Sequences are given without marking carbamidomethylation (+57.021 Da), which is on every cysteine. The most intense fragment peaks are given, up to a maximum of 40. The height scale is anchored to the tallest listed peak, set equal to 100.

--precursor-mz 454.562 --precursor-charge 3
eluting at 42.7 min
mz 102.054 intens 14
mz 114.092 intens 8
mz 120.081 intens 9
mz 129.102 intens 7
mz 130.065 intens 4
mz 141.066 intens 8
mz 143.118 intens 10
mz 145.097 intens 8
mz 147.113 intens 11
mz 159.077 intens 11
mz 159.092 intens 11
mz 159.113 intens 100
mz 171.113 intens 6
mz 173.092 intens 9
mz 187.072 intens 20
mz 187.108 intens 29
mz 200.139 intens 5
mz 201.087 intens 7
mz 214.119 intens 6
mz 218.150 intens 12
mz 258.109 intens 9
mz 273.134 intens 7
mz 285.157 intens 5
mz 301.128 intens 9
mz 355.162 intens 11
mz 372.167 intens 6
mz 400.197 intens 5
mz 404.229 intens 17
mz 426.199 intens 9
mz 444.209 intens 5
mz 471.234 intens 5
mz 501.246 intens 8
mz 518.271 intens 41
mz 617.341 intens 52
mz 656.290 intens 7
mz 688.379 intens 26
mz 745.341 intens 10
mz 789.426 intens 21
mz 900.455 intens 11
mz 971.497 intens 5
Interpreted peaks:
ion	m/z
y1	147.113
y2	218.150
y3	404.229
y4	518.271
y5	617.341
y6	688.379
y7	789.426
b2	187.108
b5	444.209
b8	745.341
y1-H2O	129.102
y2-H2O	200.139
y4-NH3	501.246
y8-H2O	900.455
y9-H2O	971.497
b4-H2O	355.162
b5-H2O	426.199
b7-H2O	656.290
a2	159.113
VA-CO internal	143.118
TA-CO internal	145.097
AD-CO internal	159.077
VA internal	171.113
TA internal	173.092
AD internal	187.072
AE internal	201.087
VN internal	214.119
ADA internal	258.109
NW-CO internal	273.134
AVN internal	285.157
NW internal	301.128
NWA internal	372.167
VNW internal	400.197
AVNW internal	471.234
imm E	102.054
imm W	159.092
Best match: SVADAETAVNWAK
Est. probability: 0.99
Mods: none
Formula: C59H92N16O21
Share of listed intensity explained: 95%
From protein: CFEM domain-containing protein (SMACR_07261, A0A8S8ZM81)
Position in protein: 72-84
Observed mass: 1360.664 Da
Stretches of unproven order: S1-V2, A3-A5

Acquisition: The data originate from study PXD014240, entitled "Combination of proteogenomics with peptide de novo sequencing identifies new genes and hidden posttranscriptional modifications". The biological material was derived from Sordaria macrospora. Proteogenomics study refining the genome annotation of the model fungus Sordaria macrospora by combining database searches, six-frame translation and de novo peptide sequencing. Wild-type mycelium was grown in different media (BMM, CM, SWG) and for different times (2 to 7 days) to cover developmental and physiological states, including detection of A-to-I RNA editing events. Sample conditions: strain: R19027 (wild type); genotype: wild type; genome: PRJNA391581; material: mycelium; time: 7 days; medium: BMM liquid medium; method: trypsin digestion, pH 8. The protein sample was treated with trypsin for digestion.